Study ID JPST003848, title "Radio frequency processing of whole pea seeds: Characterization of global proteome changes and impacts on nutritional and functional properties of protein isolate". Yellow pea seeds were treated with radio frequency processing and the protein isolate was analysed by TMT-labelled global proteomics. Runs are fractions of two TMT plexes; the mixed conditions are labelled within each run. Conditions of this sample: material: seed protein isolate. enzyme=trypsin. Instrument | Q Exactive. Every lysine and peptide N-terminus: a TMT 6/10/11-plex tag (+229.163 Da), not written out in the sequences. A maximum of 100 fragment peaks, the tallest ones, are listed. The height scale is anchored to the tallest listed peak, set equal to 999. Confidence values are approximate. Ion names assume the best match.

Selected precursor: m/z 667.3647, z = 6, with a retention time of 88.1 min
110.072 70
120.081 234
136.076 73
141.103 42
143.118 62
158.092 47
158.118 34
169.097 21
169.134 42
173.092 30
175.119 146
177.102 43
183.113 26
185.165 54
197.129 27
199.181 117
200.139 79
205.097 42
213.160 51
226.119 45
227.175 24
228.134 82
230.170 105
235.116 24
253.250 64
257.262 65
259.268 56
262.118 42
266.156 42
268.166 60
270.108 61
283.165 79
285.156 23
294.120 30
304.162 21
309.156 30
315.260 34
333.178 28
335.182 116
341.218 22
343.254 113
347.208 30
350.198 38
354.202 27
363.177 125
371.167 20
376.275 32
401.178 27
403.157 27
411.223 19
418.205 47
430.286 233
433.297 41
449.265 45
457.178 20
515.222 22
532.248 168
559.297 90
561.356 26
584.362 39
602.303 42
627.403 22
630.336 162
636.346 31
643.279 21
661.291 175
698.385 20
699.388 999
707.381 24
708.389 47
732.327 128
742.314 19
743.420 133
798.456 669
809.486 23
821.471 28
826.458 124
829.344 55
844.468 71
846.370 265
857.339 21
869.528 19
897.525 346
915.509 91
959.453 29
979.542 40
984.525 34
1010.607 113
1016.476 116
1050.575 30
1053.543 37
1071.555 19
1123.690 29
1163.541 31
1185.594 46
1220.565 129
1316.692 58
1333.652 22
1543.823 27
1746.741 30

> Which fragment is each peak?
175.119 [y1], 304.162 [y2], 418.205 [y3], 532.248 [y4], 661.291 [y5], 732.327 [y6], 846.370 [y7], 959.453 [y8], 1016.476 [y9], 1163.541 [y10], 1220.565 [y11], 1333.652 [y12], 343.254 [b1], 430.286 [b2], 584.362 [b4], 699.388 [b5], 798.456 [b6], 897.525 [b7], 1010.607 [b8], 1123.690 [b9], 158.092 [y1-NH3], 401.178 [y3-NH3], 515.222 [y4-NH3], 643.279 [y5-H2O], 829.344 [y7-NH3], 315.260 [a1], 869.528 [a7], 141.103 [PA-CO internal], 169.097 [PA internal], 169.134 [PV-CO internal], 173.092 [TA internal], 177.102 [GF-CO internal], 185.165 [VI-CO internal], 197.129 [PV internal], 199.181 [II-CO internal], 200.139 [NL-CO internal], 205.097 [GF internal], 213.160 [VI internal], 226.119 [PAG internal], 227.175 [II internal], 228.134 [NL internal], 262.118 [GFG internal], 268.166 [PVA internal], 270.108 [PGD internal], 285.156 [GIN internal], 341.218 [LNL internal], 363.177 [PAGH internal], 559.297 [PAGHPV internal], 110.072 [imm. H], 120.081 [imm. F], 230.170 [whole tag]

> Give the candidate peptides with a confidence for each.
LSPGDVVIIPAGHPVAITASSNLNLLGFGINAENNER
P(correct): 0.99

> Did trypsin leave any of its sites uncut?
No site was missed.

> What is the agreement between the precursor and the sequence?
Theoretical m/z 667.3644; mass error +0.4 ppm.

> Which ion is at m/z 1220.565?
The identity of the m/z 1220.565 peak is y11: the last 11 residues (GFGINAENNER), charge 1+.

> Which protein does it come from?
Convicilin (cvc, Q9M3X6, Pisum sativum), residues 508 to 544.